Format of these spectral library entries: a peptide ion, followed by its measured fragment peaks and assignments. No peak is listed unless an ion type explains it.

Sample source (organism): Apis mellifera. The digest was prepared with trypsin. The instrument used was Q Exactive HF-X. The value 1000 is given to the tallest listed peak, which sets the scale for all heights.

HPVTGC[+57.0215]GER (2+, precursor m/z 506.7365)
110.072: 522 "immonium H"
112.087: 11 "immonium R-NH3"
158.093: 15 "y1-NH3"
169.134: 148 "int. PV-CO"
175.120: 76 "y1"
197.129: 66 "int. PV"
235.120: 210 "b2"
298.178: 16 "int. PVT"
316.178: 117 "b3-H2O"
334.188: 15 "b3"
578.237: 88 "y5"
662.261: 16 "y6-NH3"
679.285: 490 "y6"
691.303: 19 "b7-H2O"
778.354: 347 "y7"
820.341: 33 "b8-H2O"
838.355: 22 "b8"
857.394: 70 "y8-H2O"
858.381: 29 "y8-NH3"
875.407: 1000 "y8"
1012.465: 188 "prec"
Estimated confidence: 0.99

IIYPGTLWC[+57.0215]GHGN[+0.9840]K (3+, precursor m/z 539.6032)
110.072: 29 "immonium H"
129.102: 89 "y1-H2O"
130.086: 30 "y1-NH3"
136.076: 372 "immonium Y"
147.113: 77 "y1"
155.081: 84 "int. PG"
159.091: 73 "immonium W"
199.180: 813 "a2"
227.175: 452 "b2"
233.128: 72 "int. YP-CO"
238.118: 70 "int. PGT-H2O"
256.129: 169 "int. PGT"
261.122: 46 "int. YP"
262.139: 61 "y2"
318.144: 26 "int. YPG"
319.161: 113 "y3"
369.212: 74 "int. PGTL"
409.859: 101 "y11³⁺"
412.139: 28 "int. C[+57.0215]GHG"
456.218: 44 "y4"
513.240: 100 "y5"
556.752: 37 "y10-H2O²⁺"
673.271: 160 "y6"
859.351: 392 "y7"
972.436: 115 "y8"
1073.483: 50 "y9"
1112.489: 68 "y10-H2O"
1130.504: 409 "y10"
1209.550: 311 "y11-H2O"
1227.558: 1000 "y11"
1372.619: 75 "y12-H2O"
1390.618: 140 "y12"
Estimated confidence: 0.95

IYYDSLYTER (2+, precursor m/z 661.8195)
136.076: 498 "immonium Y"
175.119: 69 "y1"
249.160: 428 "a2"
277.155: 81 "b2"
568.271: 75 "y4"
681.355: 66 "y5"
768.389: 309 "y6"
883.414: 245 "y7"
1046.482: 1000 "y8"
1191.540: 60 "y9-H2O"
1209.538: 246 "y9"
Estimated confidence: 0.99